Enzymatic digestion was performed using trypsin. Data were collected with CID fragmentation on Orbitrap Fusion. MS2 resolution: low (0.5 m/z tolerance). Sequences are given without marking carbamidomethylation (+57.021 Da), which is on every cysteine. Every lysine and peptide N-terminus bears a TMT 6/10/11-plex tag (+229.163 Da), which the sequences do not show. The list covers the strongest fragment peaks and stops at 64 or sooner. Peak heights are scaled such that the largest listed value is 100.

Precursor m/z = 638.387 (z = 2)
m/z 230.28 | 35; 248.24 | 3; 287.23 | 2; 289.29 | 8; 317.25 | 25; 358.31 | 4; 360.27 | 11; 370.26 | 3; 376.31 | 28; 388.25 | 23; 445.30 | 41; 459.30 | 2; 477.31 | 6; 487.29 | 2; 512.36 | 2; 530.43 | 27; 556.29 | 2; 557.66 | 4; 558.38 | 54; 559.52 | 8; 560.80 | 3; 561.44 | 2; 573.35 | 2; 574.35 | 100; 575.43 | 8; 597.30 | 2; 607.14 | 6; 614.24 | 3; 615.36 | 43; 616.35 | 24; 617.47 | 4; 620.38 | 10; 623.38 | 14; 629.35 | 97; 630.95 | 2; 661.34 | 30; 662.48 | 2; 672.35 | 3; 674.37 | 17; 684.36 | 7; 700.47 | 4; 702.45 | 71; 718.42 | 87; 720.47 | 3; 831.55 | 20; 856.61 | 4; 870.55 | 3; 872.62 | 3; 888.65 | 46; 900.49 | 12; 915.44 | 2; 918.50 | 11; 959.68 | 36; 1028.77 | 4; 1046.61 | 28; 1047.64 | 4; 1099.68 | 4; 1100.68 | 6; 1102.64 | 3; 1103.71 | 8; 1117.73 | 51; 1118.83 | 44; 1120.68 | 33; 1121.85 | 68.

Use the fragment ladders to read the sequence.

Precursor m/z 638.387 at 2+ works out to 1274.759 Da neutral mass.

From a start of water plus a proton (19.018), the y ions read from the C-terminal end:
y1 376.31: +357.29 = K(+229.16)
y2 477.31: +101.00 = T
y3 574.35: +97.04 = P
y4 661.34: +86.99 = S
y5 718.42: +57.08 = G
y6 831.55: +113.13 = L/I
y7 888.65: +57.10 = G
y8 959.68: +71.03 = A
Remainder from the last y ion to MH+: 316.09 = S with the terminal +229.16

For the b series, read from the N-terminus and start from a proton (1.007):
b1 317.25: +316.24 = S with the terminal +229.16
b2 388.25: +71.00 = A
b3 445.30: +57.05 = G
b4 558.38: +113.08 = L/I
b5 615.36: +56.98 = G
b6 702.45: +87.09 = S
b8 900.49: +198.04 = a gap consistent with P + T, or V + V
Going from the last b ion to the whole peptide (MH+ minus water): 357.27 = K(+229.16)

It matches SAGLGSPTK, which is 1274.760 Da by calculation. The steps do not tell L from I, so the letters chosen there are not shown by the ladders.

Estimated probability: 0.99
Ions assigned:
376.31 y1
477.31 y2
574.35 y3
661.34 y4
718.42 y5
831.55 y6
888.65 y7
959.68 y8
317.25 b1
388.25 b2
445.30 b3
558.38 b4
615.36 b5
702.45 b6
900.49 b8
358.31 y1-18
459.30 y2-18
700.47 y5-18
870.55 y7-18
370.26 b2-18
597.30 b5-18
684.36 b6-18
289.29 a1
360.27 a2
530.43 a4
674.37 a6
872.62 a8
629.35 prec-18^2
559.52 b4 isotope
575.43 y3 isotope
662.48 y4 isotope